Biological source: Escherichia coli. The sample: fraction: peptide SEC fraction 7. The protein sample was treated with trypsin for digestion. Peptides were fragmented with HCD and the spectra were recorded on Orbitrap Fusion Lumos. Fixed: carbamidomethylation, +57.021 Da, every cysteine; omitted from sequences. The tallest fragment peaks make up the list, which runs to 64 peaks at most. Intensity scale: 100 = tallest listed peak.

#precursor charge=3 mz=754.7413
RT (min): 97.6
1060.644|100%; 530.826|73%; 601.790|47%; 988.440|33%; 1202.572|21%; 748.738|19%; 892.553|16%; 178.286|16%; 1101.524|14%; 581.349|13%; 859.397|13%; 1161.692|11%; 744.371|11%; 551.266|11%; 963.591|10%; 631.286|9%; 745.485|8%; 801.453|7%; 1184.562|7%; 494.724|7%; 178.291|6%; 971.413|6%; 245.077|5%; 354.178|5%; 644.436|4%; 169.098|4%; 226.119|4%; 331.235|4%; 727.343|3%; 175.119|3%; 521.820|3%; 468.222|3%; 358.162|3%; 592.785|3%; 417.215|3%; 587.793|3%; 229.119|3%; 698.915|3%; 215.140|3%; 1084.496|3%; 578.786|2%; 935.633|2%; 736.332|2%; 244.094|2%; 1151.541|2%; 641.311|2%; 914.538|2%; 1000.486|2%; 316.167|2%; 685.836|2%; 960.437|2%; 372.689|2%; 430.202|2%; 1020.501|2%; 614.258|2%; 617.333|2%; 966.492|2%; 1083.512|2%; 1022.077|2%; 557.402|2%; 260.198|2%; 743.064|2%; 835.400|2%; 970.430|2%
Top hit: PQQNYLDELTPAFTSLLAIK
Probability: 99%
Runners-up: nothing close
Modifications: none
Calculated monoisotopic mass: 2261.1943 Da
Precursor mass error: +3.4 ppm
Bond coverage: 16 of 19
From protein: NAD-dependent dihydropyrimidine dehydrogenase subunit PreT (preT, P76440)
Taxon: Escherichia coli
Measured neutral mass: 2261.202 Da
Ion assignments:
1060.644|100% (y10); 530.826|73% (y10++); 601.790|47% (unassigned); 988.440|33% (b8); 1202.572|21% (b10); 748.738|19% (precursor-H2O+++); 892.553|16% (y8); 178.286|16% (unassigned); 1101.524|14% (b9); 581.349|13% (y11++); 859.397|13% (b7); 1161.692|11% (y11); 744.371|11% (b6); 551.266|11% (unassigned); 963.591|10% (y9); 631.286|9% (b5); 745.485|8% (y7); 801.453|7% (unassigned); 1184.562|7% (b10-H2O); 494.724|7% (unassigned); 178.291|6% (unassigned); 971.413|6% (b8-NH3); 245.077|5% (internal DE); 354.178|5% (b3); 644.436|4% (y6); 169.098|4% (internal PA); 226.119|4% (b2); 331.235|4% (y3); 727.343|3% (b6-NH3); 175.119|3% (unassigned); 521.820|3% (y10-H2O++); 468.222|3% (b4); 358.162|3% (internal LDE); 592.785|3% (unassigned); 417.215|3% (internal TPAF); 587.793|3% (unassigned); 229.119|3% (internal LD); 698.915|3% (unassigned); 215.140|3% (internal LT); 1084.496|3% (b9-NH3); 578.786|2% (unassigned); 935.633|2% (unassigned); 736.332|2% (unassigned); 244.094|2% (unassigned); 1151.541|2% (unassigned); 641.311|2% (unassigned); 914.538|2% (unassigned); 1000.486|2% (unassigned); 316.167|2% (internal PAF); 685.836|2% (unassigned); 960.437|2% (unassigned); 372.689|2% (unassigned); 430.202|2% (unassigned); 1020.501|2% (unassigned); 614.258|2% (b5-NH3); 617.333|2% (internal PAFTSL); 966.492|2% (unassigned); 1083.512|2% (b9-H2O); 1022.077|2% (unassigned); 557.402|2% (y5); 260.198|2% (y2); 743.064|2% (unassigned); 835.400|2% (unassigned); 970.430|2% (b8-H2O)